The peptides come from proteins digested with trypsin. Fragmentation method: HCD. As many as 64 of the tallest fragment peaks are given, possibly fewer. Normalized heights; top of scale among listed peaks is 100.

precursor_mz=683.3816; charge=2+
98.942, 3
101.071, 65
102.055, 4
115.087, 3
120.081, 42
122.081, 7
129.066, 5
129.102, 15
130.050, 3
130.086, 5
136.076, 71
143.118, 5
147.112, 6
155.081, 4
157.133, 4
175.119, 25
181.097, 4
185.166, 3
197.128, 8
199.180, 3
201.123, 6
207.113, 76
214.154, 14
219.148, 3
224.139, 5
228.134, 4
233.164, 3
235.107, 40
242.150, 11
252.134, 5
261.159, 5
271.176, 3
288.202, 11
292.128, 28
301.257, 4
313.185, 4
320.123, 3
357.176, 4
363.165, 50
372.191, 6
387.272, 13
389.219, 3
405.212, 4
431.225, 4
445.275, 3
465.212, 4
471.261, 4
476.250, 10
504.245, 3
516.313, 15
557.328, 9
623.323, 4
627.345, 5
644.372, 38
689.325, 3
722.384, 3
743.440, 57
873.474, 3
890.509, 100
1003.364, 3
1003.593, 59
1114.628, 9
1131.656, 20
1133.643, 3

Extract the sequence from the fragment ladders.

The precursor's neutral mass is 1364.749 Da, given m/z 683.3816 and charge 2+.

y-ion series, C-terminus onward, starting at 19.018 (water plus a proton):
y1 175.119: +156.101 = R
y2 288.202: +113.083 = L/I
y3 387.272: +99.070 = V
y4 516.313: +129.041 = E
y5 644.372: +128.059 = Q
y6 743.440: +99.068 = V
y7 890.509: +147.069 = F
y8 1003.593: +113.084 = L/I
y9 1131.656: +128.063 = Q
The whole peptide (MH+) lies 234.10 above the last y ion, matching a gap consistent with A + Y, or F + S, or H + P

b ladder, starting at 1.007 for a proton, read from the N-terminus:
b2 235.107: +234.100 = a gap consistent with A + Y, or F + S, or H + P
b3 363.165: +128.058 = Q
b4 476.250: +113.085 = L/I
b5 623.323: +147.073 = F
b6 722.384: +99.061 = V

These singly charged ions give only part of the sequence: [234.100]QLFVQEVLR. Read L as L or I.

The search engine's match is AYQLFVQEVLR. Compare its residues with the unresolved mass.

Gap 234.100 -> AY (234.100)
Calculated mass 1364.745 Da; observed 1364.749 Da.

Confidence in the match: near certain, 99%
Fragment matches:
101.071  imm. Q
102.055  imm. E
120.081  imm. F
136.076  imm. Y
175.119  y1
207.113  a2
214.154  int. QL-CO
228.134  int. VQ
233.164  int. LF-CO
235.107  b2
242.150  int. QL
261.159  int. LF
271.176  y2-NH3
288.202  y2
292.128  int. YQ
357.176  int. VQE
363.165  b3
387.272  y3
389.219  int. QLF
405.212  int. YQL
476.250  b4
504.245  int. FVQE
516.313  y4
557.328  y9-H2O²⁺
623.323  b5
627.345  y5-NH3
644.372  y5
722.384  b6
743.440  y6
873.474  y7-NH3
890.509  y7
1003.593  y8
1114.628  y9-NH3
1131.656  y9